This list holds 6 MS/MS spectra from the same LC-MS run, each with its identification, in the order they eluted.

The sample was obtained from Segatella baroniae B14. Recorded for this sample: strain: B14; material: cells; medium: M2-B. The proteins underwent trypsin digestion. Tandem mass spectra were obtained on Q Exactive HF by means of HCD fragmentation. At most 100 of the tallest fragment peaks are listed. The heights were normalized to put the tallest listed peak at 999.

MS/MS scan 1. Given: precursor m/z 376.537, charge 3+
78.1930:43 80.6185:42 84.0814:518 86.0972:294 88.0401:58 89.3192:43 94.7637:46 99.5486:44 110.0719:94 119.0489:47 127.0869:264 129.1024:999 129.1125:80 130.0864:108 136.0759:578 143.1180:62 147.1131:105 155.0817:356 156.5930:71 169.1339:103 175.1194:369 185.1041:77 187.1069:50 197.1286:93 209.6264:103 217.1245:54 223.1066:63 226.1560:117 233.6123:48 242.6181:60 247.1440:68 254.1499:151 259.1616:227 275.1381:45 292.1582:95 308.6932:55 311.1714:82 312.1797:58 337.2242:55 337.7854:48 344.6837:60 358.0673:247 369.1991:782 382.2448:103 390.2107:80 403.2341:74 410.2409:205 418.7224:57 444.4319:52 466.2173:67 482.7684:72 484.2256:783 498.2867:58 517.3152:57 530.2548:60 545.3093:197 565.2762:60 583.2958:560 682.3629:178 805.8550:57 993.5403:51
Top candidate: YKGPVVDGHR (near certain, 99%)
Calculated mass: 1126.5883 Da; Intensity explained: 61%; Species: Segatella baroniae
Interpreted peaks:
175.1194 → y(1)
312.1797 → y(2)
156.5930 → y(2)++
369.1991 → y(3)
185.1041 → y(3)++
484.2256 → y(4)
242.6181 → y(4)++
583.2958 → y(5)
682.3629 → y(6)
390.2107 → y(7)++
418.7224 → y(8)++
482.7684 → y(9)++
545.3093 → b(5)
466.2173 → y(4)-H2O
233.6123 → y(4)-H2O++
275.1381 → b(2)-NH3
517.3152 → a(5)
127.0869 → internal-GP-CO
155.0817 → internal-GP
169.1339 → internal-PV-CO
197.1286 → internal-PV
254.1499 → internal-GPV
382.2448 → internal-KGPV
84.0814 → Imm-K-NH3
88.0401 → Imm-D
110.0719 → Imm-H
129.1125 → Imm-R
136.0759 → Imm-Y

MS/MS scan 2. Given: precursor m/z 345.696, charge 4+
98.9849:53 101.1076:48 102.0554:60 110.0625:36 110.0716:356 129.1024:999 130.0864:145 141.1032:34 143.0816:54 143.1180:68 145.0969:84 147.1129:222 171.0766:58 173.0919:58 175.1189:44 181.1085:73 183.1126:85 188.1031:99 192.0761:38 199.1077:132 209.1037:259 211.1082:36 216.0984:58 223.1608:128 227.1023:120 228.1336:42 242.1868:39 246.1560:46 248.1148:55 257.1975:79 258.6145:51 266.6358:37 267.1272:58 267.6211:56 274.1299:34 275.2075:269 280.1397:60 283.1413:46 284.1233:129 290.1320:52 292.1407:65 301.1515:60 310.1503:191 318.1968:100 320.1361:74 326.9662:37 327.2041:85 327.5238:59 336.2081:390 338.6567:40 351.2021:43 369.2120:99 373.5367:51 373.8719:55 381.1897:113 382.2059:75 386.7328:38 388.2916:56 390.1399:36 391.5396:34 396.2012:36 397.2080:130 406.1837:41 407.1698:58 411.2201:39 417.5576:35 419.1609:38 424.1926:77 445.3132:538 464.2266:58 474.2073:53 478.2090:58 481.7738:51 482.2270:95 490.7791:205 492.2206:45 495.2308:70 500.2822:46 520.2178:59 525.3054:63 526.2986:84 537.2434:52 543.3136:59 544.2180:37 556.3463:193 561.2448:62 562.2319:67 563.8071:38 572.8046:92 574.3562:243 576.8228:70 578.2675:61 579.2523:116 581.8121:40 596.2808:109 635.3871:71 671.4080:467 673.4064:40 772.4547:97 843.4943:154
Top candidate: INTAHATPEGIKK (near certain, 99%)
Calculated mass: 1378.7569 Da; Intensity explained: 69%; Species: Segatella baroniae
Interpreted peaks:
147.1129 → y(1)
275.2075 → y(2)
388.2916 → y(3)
445.3132 → y(4)
223.1608 → y(4)++
574.3562 → y(5)
671.4080 → y(6)
336.2081 → y(6)++
772.4547 → y(7)
386.7328 → y(7)++
843.4943 → y(8)
490.7791 → y(9)++
327.5238 → y(9)+++
526.2986 → y(10)++
351.2021 → y(10)+++
576.8228 → y(11)++
228.1336 → b(2)
129.1024 → y(1)-H2O
130.0864 → y(1)-NH3
257.1975 → y(2)-H2O
556.3463 → y(5)-H2O
327.2041 → y(6)-H2O++
481.7738 → y(9)-H2O++
211.1082 → b(2)-NH3
382.2059 → b(4)-H2O
145.0969 → internal-TA-CO
173.0919 → internal-TA
181.1085 → internal-AH-CO
188.1031 → internal-NT-CO
199.1077 → internal-TP
209.1037 → internal-AH
216.0984 → internal-NT
227.1023 → internal-PE
242.1868 → internal-IK
280.1397 → internal-AHA
284.1233 → internal-PEG
292.1407 → internal-TAH-H2O
310.1503 → internal-TAH
381.1897 → internal-TAHA
397.2080 → internal-PEGI
424.1926 → internal-NTAH
525.3054 → internal-PEGIK
101.1076 → Imm-K
102.0554 → Imm-E
110.0716 → Imm-H

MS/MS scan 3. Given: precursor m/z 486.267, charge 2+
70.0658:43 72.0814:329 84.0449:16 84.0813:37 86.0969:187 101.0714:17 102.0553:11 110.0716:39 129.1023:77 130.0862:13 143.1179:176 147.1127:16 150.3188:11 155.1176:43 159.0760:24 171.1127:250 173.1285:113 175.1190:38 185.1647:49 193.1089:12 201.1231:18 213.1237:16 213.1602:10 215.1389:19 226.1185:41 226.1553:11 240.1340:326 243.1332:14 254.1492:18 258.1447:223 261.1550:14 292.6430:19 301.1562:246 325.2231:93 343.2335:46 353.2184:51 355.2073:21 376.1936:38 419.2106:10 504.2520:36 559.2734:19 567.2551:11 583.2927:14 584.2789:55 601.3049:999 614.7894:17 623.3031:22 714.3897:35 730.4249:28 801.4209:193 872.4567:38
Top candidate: VASIPQSNR (near certain, 99%)
Calculated mass: 970.5196 Da; Intensity explained: 84%; Species: Segatella baroniae
Interpreted peaks:
175.1190 → y(1)
376.1936 → y(3)
504.2520 → y(4)
601.3049 → y(5)
301.1562 → y(5)++
714.3897 → y(6)
801.4209 → y(7)
872.4567 → y(8)
171.1127 → b(2)
258.1447 → b(3)
583.2927 → y(5)-H2O
584.2789 → y(5)-NH3
292.6430 → y(5)-NH3++
240.1340 → b(3)-H2O
353.2184 → b(4)-H2O
143.1179 → a(2)
159.0760 → internal-AS
173.1285 → internal-SI-CO
201.1231 → internal-SI
226.1185 → internal-PQ
70.0658 → Imm-P
72.0814 → Imm-V
84.0449 → Imm-Q-NH3
86.0969 → Imm-L/I
101.0714 → Imm-Q

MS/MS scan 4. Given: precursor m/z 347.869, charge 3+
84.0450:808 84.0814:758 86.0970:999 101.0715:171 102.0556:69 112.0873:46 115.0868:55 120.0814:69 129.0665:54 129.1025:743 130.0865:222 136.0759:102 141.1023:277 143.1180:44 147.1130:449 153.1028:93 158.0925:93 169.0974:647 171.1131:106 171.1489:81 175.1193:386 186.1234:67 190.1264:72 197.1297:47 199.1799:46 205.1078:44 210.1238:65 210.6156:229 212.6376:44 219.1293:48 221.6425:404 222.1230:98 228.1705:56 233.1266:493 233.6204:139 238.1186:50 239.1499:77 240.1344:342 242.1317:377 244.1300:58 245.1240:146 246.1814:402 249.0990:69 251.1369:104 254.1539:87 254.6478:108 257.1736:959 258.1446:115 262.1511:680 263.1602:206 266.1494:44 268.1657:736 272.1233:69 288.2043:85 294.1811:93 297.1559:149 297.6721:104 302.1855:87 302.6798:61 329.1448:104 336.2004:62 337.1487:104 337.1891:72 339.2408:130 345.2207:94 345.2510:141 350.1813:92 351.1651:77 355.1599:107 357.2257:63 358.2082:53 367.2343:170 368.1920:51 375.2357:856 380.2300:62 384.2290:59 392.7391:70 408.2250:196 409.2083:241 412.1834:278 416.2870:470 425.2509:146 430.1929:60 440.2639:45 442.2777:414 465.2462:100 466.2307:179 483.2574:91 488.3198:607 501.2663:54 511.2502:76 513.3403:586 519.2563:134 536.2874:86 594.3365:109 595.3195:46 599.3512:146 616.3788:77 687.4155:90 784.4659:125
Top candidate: EKDGVPAVVK (near certain, 99%)
Calculated mass: 1040.5866 Da; Intensity explained: 38%; Species: Segatella baroniae
Interpreted peaks:
147.1130 → y(1)
246.1814 → y(2)
345.2510 → y(3)
416.2870 → y(4)
513.3403 → y(5)
257.1736 → y(5)++
258.1446 → b(2)
430.1929 → b(4)
129.1025 → y(1)-H2O
130.0865 → y(1)-NH3
228.1705 → y(2)-H2O
240.1344 → b(2)-H2O
355.1599 → b(3)-H2O
412.1834 → b(4)-H2O
511.2502 → b(5)-H2O
102.0556 → a(1)
268.1657 → internal-VPA
272.1233 → internal-DGV
367.2343 → internal-VPAV
84.0450 → Imm-E-H2O
84.0814 → Imm-K-NH3

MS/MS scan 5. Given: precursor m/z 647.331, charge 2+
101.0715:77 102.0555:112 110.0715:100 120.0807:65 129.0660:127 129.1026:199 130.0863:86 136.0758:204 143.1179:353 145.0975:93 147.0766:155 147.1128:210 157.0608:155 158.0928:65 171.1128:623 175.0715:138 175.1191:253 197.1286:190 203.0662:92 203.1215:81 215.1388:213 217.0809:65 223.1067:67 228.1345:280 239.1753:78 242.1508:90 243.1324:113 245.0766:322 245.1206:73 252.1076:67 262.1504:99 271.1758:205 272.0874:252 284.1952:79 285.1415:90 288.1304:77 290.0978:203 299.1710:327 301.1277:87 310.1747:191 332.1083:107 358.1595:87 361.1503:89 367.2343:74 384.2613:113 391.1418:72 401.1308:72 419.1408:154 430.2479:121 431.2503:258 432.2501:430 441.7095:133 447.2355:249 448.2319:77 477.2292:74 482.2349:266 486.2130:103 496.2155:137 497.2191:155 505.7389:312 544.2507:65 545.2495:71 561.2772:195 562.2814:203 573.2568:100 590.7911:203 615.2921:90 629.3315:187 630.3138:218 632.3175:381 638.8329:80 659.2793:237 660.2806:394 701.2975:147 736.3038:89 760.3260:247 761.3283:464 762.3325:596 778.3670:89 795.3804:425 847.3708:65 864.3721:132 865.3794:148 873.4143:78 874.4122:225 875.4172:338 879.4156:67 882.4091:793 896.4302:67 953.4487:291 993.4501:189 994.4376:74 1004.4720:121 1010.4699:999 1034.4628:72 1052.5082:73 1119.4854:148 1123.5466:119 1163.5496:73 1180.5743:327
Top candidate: IGLGASYANHYK (near certain, 99%)
Calculated mass: 1292.6513 Da; Intensity explained: 46%; Species: Segatella baroniae
Interpreted peaks:
147.1128 → y(1)
310.1747 → y(2)
447.2355 → y(3)
561.2772 → y(4)
632.3175 → y(5)
795.3804 → y(6)
882.4091 → y(7)
441.7095 → y(7)++
953.4487 → y(8)
477.2292 → y(8)++
1010.4699 → y(9)
505.7389 → y(9)++
1123.5466 → y(10)
562.2814 → y(10)++
1180.5743 → y(11)
590.7911 → y(11)++
171.1128 → b(2)
284.1952 → b(3)
129.1026 → y(1)-H2O
130.0863 → y(1)-NH3
544.2507 → y(4)-NH3
615.2921 → y(5)-NH3
865.3794 → y(7)-NH3
993.4501 → y(9)-NH3
1163.5496 → y(11)-NH3
143.1179 → a(2)
101.0715 → internal-GA-CO
129.0660 → internal-GA
228.1345 → internal-GLG
242.1508 → internal-LGA
252.1076 → internal-NH
299.1710 → internal-GLGA
301.1277 → internal-HY
486.2130 → internal-YANH
110.0715 → Imm-H
136.0758 → Imm-Y

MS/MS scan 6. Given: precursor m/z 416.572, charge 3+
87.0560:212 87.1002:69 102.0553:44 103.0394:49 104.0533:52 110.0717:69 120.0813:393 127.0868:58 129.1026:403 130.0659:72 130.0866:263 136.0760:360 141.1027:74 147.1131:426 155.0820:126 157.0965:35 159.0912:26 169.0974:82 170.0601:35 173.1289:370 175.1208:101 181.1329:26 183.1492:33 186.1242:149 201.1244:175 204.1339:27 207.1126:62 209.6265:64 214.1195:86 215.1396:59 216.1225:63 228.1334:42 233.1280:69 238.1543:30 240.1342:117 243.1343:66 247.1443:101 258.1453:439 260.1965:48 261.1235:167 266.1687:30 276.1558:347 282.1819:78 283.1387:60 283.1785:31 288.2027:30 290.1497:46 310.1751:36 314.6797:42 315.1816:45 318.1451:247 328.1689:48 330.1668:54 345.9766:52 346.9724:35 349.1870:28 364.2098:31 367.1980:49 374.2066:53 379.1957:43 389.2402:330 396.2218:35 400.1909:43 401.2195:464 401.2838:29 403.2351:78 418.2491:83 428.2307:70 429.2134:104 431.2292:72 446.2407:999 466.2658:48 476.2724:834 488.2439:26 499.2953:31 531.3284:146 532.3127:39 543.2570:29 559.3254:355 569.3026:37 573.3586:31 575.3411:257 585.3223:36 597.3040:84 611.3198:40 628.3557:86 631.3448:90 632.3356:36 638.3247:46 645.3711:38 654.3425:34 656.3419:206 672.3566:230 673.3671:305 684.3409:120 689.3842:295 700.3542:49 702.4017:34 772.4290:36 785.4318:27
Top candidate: KGPYINVSLEK (near certain, 99%)
Calculated mass: 1246.6921 Da; Intensity explained: 70%; Species: Segatella baroniae
Interpreted peaks:
147.1131 → y(1)
276.1558 → y(2)
389.2402 → y(3)
476.2724 → y(4)
575.3411 → y(5)
689.3842 → y(6)
186.1242 → b(2)
283.1785 → b(3)
446.2407 → b(4)
559.3254 → b(5)
673.3671 → b(6)
129.1026 → y(1)-H2O
130.0866 → y(1)-NH3
258.1453 → y(2)-H2O
130.0659 → y(2)-NH3++
672.3566 → y(6)-NH3
169.0974 → b(2)-NH3
428.2307 → b(4)-H2O
429.2134 → b(4)-NH3
656.3419 → b(6)-NH3
418.2491 → a(4)
531.3284 → a(5)
645.3711 → a(6)
127.0868 → internal-GP-CO
155.0820 → internal-GP
173.1289 → internal-SL-CO
201.1244 → internal-SL
214.1195 → internal-NV
215.1396 → internal-LE-CO
228.1334 → internal-IN
233.1280 → internal-PY-CO
243.1343 → internal-LE
261.1235 → internal-PY
318.1451 → internal-GPY
330.1668 → internal-SLE
374.2066 → internal-PYI
431.2292 → internal-GPYI
87.0560 → Imm-N
102.0553 → Imm-E
136.0760 → Imm-Y
Probable co-eluting peptide: FSMVGYK [z=2] - y(2) 310.1751, y(3) 367.1980, y(4) 466.2658, y(5) 597.3040, y(6) 684.3409